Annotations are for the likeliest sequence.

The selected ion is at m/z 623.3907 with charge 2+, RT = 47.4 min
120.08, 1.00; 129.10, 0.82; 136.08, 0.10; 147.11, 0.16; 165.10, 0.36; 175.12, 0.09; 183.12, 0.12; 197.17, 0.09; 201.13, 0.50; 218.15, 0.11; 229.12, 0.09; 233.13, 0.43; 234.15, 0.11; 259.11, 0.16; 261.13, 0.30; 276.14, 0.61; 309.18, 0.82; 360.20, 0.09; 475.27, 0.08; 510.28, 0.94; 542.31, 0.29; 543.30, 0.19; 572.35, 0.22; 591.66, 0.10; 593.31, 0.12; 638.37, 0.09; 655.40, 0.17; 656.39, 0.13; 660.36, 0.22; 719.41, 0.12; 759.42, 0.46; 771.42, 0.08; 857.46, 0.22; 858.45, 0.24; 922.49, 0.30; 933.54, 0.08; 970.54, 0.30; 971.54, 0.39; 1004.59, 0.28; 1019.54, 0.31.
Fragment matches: 147.11 = y1, 234.15 = y2, 572.35 = y5, 719.41 = y6, 933.54 = y8, 1004.59 = y9, 129.10 = y1-H2O, 120.08 = Imm-F
Top hit: KIATLFPQISK
Certainty: secure
Other possibilities: -
Elemental formula: C59H100N14O15
Theoretical neutral mass: 1244.7493 Da
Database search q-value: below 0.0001
Order taken from the database: K1-I2, T4-L5, P7-I9
Probable second peptide in the scan: EVPYVNAWAAK (2+), giving 218.15 = y2, 229.12 = b2, 475.27 = y4, 660.36 = y6, 759.42 = y7, 922.49 = y8, 1019.54 = y9

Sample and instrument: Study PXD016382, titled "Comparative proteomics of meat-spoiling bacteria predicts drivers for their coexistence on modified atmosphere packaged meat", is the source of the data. Recorded for this sample: material: bacterial cells; medium: meat simulation medium; time: exponential growth phase. The protease used was trypsin. Instrument: Q Exactive HF-X (fragmentation by HCD).